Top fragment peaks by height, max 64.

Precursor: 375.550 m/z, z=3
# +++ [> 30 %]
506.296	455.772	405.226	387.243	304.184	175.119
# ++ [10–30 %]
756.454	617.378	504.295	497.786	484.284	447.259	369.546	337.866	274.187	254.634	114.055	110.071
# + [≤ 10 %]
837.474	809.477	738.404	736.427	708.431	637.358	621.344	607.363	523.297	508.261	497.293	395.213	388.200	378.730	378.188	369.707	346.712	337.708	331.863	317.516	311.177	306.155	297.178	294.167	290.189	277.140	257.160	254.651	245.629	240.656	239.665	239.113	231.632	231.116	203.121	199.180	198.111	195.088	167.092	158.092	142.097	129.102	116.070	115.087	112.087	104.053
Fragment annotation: {"y1": 175.119, "y2": 274.187, "y3": 405.226, "y4": 504.295, "y5": 617.378, "y6²⁺": 387.243, "y7²⁺": 455.772, "y7³⁺": 304.184, "y8²⁺": 506.296, "y8³⁺": 337.866, "b1": 114.055, "b4": 508.261, "b4²⁺": 254.634, "b5": 621.344, "b5²⁺": 311.177, "y1-NH3": 158.092, "y2-NH3": 257.160, "y3-NH3": 388.200, "y6-NH3": 756.454, "y6-NH3²⁺": 378.730, "y7-NH3²⁺": 447.259, "y8-H2O²⁺": 497.293, "y8-NH3²⁺": 497.786, "b4-H2O²⁺": 245.629, "prec-H2O³⁺": 369.546, "int. VM-CO": 203.121, "int. VM": 231.116, "int. TH": 239.113, "int. HR": 294.167, "int. THR": 395.213, "imm M": 104.053, "imm H": 110.071, "imm R-NH3": 112.087}
Peptide matches:
1. [Acetyl]-ATHRLVMVR (0.99)
Mods: acetylation on the N-terminus
Chemical formula: C48H85N17O12S
Explained intensity: 82%
Cleavages seen: 8 of 8
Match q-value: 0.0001
Protein match: Phosphoglycerate mutase 2 (PGAM2, P15259)
Protein's organism: Homo sapiens
Stretches of unproven order: none

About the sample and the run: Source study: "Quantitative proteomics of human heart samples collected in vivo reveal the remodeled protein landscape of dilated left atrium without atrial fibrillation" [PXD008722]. The sample was prepared from Homo sapiens. Recorded for this sample: material: right atrium biopsy; clinical group: mitral valve regurgitation; fraction: 12. Proteins were digested with trypsin. Tandem mass spectra were obtained on Q Exactive by means of HCD fragmentation.